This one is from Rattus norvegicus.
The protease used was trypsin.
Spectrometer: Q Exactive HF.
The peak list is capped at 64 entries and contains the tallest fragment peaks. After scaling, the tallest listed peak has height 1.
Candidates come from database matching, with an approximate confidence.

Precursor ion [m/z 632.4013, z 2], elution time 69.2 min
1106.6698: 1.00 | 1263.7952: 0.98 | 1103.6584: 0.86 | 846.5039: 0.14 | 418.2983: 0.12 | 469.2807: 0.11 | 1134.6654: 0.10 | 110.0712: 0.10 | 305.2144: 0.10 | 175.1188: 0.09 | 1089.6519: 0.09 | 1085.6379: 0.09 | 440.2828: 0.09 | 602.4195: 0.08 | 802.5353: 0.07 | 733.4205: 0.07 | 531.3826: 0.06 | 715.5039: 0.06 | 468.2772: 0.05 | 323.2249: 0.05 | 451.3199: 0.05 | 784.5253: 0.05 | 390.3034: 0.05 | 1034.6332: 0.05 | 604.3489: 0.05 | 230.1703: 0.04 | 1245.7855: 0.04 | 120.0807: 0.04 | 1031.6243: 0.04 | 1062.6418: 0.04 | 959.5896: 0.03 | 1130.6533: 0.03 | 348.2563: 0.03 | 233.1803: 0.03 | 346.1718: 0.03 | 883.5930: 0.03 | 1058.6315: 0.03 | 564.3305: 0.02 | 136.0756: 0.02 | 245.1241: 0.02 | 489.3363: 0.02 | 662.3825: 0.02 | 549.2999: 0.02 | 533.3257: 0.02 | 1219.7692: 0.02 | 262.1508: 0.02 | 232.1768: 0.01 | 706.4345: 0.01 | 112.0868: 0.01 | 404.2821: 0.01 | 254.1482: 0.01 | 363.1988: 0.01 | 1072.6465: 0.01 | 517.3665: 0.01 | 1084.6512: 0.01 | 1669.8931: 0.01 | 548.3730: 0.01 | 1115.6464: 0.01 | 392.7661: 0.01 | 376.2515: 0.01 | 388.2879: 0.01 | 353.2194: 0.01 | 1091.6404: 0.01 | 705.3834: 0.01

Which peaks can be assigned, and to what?
112.09 (imm(R-NH3)); 175.12 (y1); 245.12 (y2-NH3); 262.15 (y2); 305.21 (cleaved tag); 346.17 (y3-NH3); 363.20 (y3); 390.30 (a1); 418.30 (b1); 531.38 (b2); 549.30 (y5); 602.42 (b3); 662.38 (y6); 715.50 (b4); 733.42 (y7); 784.53 (b5-H2O); 802.54 (b5); 846.50 (y8); 883.59 (b6-H2O); 1263.80 (parent)

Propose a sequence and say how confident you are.
  [TMTpro]-IIALSVTSR - high, 99%

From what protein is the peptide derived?
Neuron-specific calcium-binding protein hippocalcin (Hpca, P84076), residues 86 to 94; number of other genes with the same peptide: 3.

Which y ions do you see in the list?
y1, y2, y3, y5, y6, y7 and y8.